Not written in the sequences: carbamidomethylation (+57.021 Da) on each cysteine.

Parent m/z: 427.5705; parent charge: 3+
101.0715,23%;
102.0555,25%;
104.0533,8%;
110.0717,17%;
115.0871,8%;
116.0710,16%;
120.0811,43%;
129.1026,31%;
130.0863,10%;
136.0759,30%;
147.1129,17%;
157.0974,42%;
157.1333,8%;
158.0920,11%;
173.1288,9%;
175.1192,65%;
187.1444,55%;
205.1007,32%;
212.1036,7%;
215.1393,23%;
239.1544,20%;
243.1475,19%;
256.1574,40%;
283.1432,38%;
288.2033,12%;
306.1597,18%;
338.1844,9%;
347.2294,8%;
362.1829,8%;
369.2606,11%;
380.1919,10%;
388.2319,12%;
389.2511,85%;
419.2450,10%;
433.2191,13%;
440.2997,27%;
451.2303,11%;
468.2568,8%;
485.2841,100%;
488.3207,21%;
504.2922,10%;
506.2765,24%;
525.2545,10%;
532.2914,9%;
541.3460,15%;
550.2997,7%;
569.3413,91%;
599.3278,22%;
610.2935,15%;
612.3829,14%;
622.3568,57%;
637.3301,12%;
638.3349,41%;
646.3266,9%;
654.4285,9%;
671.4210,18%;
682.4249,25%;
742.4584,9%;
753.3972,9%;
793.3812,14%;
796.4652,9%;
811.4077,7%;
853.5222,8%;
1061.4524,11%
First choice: ELHAVNEVTLR, probability 0.99
PTMs: none; Calculated monoisotopic mass: 1279.6884 Da; Explained intensity: 24%; Backbone bonds with an ion: 7 of 10; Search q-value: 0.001; Source protein: Uncharacterized protein (Tb08.26N11.500, Q581X9); Residues: 53-63; Residues whose order the peaks leave open: E1-H3, N6-E7
Annotation: y(1) +R at 175.12, y(2) +L at 288.20, y(3) +T at 389.25, y(4) +V at 488.32, b(3) +ELH at 380.19, b(4) +A at 451.23, b(5) +V at 550.30, b(7) +NE at 793.38, y(1)-NH3 at 158.09, b(3)-H2O at 362.18, b(4)-H2O at 433.22, b(5)-H2O at 532.29, b(6)-H2O at 646.33, a(1) at 102.06, a(2) at 215.14, Imm-H at 110.07

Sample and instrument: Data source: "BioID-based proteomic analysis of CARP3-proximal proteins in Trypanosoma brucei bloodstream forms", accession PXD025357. This sample is of Trypanosoma brucei origin. Digestion was done with trypsin. Acquisition instrument: Q Exactive. Peaks come from MaxQuant's processed lists, in which most multiply charged fragments are given as 1+.